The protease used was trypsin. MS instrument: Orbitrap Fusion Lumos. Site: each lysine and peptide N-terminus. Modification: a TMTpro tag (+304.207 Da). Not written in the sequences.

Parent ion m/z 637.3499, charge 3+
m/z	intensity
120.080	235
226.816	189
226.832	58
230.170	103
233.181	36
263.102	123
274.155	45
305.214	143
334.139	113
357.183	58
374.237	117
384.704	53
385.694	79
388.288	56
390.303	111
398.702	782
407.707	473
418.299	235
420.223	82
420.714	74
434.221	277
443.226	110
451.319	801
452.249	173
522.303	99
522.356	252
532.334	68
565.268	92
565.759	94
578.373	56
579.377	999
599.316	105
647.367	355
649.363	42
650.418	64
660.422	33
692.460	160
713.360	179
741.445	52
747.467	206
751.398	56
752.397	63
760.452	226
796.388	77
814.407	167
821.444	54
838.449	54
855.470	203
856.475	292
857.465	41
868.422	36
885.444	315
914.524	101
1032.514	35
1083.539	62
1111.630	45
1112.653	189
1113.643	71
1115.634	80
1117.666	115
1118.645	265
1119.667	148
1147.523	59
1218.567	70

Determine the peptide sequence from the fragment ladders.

Neutral mass 1909.028 Da (precursor m/z 637.3499, 3+).

y series, C-terminal residue first, counted from water plus a proton (19.018):
y1 451.319: +432.301 = K(+304.21)
y2 522.356: +71.037 = A
y3 579.377: +57.021 = G
y4 692.460: +113.083 = L/I
Remaining mass between the last y ion and MH+: 1217.58 = an unresolved gap

Reading from the N-terminal end, the b series starts at a proton (1.007):
b1 452.249: +451.242 = M(+15.99) with the terminal +304.21
b2 599.316: +147.067 = F
b3 713.360: +114.044 = N
b4 814.407: +101.047 = T
b5 885.444: +71.037 = A
b6 1032.514: +147.070 = F
b8 1218.567: +186.053 = possibly A + D, or E + G

These singly charged ions give only part of the sequence: M(+15.99)FNTAF(186.053 Da)LGAK. L stands for leucine or isoleucine, which have the same mass.

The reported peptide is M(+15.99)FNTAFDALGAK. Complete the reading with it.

DA weighs 186.064, for the gap of 186.053.
The peptide's calculated mass is 1909.026 Da.

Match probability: 0.99
Fragment ions: 451.319 = y1, 522.356 = y2, 579.377 = y3, 692.460 = y4, 452.249 = b1, 599.316 = b2, 713.360 = b3, 814.407 = b4, 885.444 = b5, 1032.514 = b6, 1218.567 = b8, 649.363 = b3-CH4SO, 821.444 = b5-CH4SO, 868.422 = b5-NH3, 1083.539 = b7-CH4SO, 334.139 = internal AFD, 120.080 = imm(F), 305.214 = intact tag
Probable second peptide in the scan: NLDLPGFTPAQK (3+), giving 647.367 = b3, 650.418 = y3, 747.467 = y4, 760.452 = b4, 914.524 = b6